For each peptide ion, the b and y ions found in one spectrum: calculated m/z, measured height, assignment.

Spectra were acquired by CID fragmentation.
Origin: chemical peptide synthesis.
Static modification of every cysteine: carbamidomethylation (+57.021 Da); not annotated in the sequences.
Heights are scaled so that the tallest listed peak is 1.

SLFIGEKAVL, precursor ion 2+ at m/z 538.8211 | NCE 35
201.123:0.150 [b(2)], 231.170:0.140 [y(2)],
302.207:0.030 [y(3)], 348.192:0.380 [b(3)],
365.229:0.030 [y(7)^2], 423.740:0.490 [b(8)^2],
430.302:0.070 [y(4)], 438.763:0.360 [y(8)^2],
461.276:0.450 [b(4)], 473.274:1.000 [b(9)^2],
495.305:0.170 [y(9)^2], 518.297:0.240 [b(5)],
559.345:0.090 [y(5)], 616.366:0.720 [y(6)],
647.340:0.140 [b(6)], 729.451:0.320 [y(7)],
775.435:0.060 [b(7)], 846.472:0.610 [b(8)],
876.519:0.380 [y(8)], 945.540:0.970 [b(9)]

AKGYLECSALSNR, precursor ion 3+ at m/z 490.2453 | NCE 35
175.119:0.042 [y(1)], 200.139:0.056 [b(2)],
245.143:0.183 [y(4)^2], 280.661:0.056 [y(5)^2],
289.162:0.127 [y(2)], 324.177:0.070 [y(6)^2],
331.679:0.042 [b(6)^2], 376.194:1.000 [y(3)],
404.193:0.239 [y(7)^2], 411.694:0.211 [b(7)^2],
420.224:0.056 [b(4)], 455.210:0.253 [b(8)^2],
468.714:0.155 [y(8)^2], 525.256:0.099 [y(9)^2],
533.308:0.394 [b(5)], 547.271:0.747 [b(10)^2],
560.315:0.253 [y(5)], 590.787:0.169 [b(11)^2],
635.298:0.085 [y(11)^2], 647.347:0.239 [y(6)],
662.351:0.155 [b(6)], 807.378:0.028 [y(7)],
822.381:0.070 [b(7)], 909.413:0.056 [b(8)],
980.451:0.099 [b(9)]

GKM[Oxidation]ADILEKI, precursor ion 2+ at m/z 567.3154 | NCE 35
186.124:0.130 [b(2)], 260.197:0.310 [y(2)],
333.159:0.060 [b(3)], 365.721:0.030 [y(6)^2],
373.199:0.040 [b(7)^2], 389.239:0.170 [y(3)],
401.239:0.020 [y(7)^2], 404.196:0.100 [b(4)],
437.721:0.100 [b(8)^2], 474.757:0.110 [y(8)^2],
502.324:0.510 [y(4)], 519.223:0.540 [b(5)],
538.805:0.220 [y(9)^2], 615.408:0.500 [y(5)],
632.307:0.270 [b(6)], 730.435:0.160 [y(6)],
745.391:0.430 [b(7)], 801.472:0.340 [y(7)],
874.434:1.000 [b(8)], 948.507:0.510 [y(8)],
1002.529:0.120 [b(9)]

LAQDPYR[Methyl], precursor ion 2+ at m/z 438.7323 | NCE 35
185.128:0.240 [b(2)], 189.135:0.050 [y(1)],
313.187:0.180 [b(3)], 346.672:1.000 [y(5)^2],
352.198:0.040 [y(2)], 382.190:0.120 [y(6)^2],
428.214:0.250 [b(4)], 449.251:0.380 [y(3)],
525.267:0.020 [b(5)], 564.278:0.560 [y(4)],
688.330:0.020 [b(6)], 692.336:0.600 [y(5)],
763.373:0.090 [y(6)]